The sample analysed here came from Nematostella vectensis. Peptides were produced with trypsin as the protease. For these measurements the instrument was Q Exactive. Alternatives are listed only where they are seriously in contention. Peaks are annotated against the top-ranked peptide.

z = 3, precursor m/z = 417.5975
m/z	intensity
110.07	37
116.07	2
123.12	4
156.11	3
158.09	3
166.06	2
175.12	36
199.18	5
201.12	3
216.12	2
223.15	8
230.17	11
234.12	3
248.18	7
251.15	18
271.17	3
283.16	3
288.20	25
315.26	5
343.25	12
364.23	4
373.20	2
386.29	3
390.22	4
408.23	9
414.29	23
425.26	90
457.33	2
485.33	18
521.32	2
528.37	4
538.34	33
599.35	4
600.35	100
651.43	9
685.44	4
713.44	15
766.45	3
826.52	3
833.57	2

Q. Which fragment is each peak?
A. immonium H (110.07) | y1-17 (158.09) | y1 (175.12) | int LH-28 (223.15) | whole tag (230.17) | int LH (251.15) | y2-17 (271.17) | y2 (288.20) | a1 (315.26) | b1 (343.25) | int LLH (364.23) | a2 (386.29) | y3-17 (408.23) | b2 (414.29) | y3 (425.26) | a3 (457.33) | b3 (485.33) | y4-17 (521.32) | y4 (538.34) | b4 (600.35) | y5 (651.43) | a5 (685.44) | b5 (713.44) | y6 (766.45) | b6 (826.52)

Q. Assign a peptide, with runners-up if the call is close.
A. (tmt)-LAADLLHLR
Assignment confidence: 99%

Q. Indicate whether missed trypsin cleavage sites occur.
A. Zero missed sites.

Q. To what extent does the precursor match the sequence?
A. The mass error is -0.2 ppm, as the calculated m/z is 417.5976.

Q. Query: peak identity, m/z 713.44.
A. m/z 713.44 represents b5, namely the first 5 residues (LAADL), charge 1+.

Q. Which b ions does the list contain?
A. b1, b2, b3, b4, b5 and b6.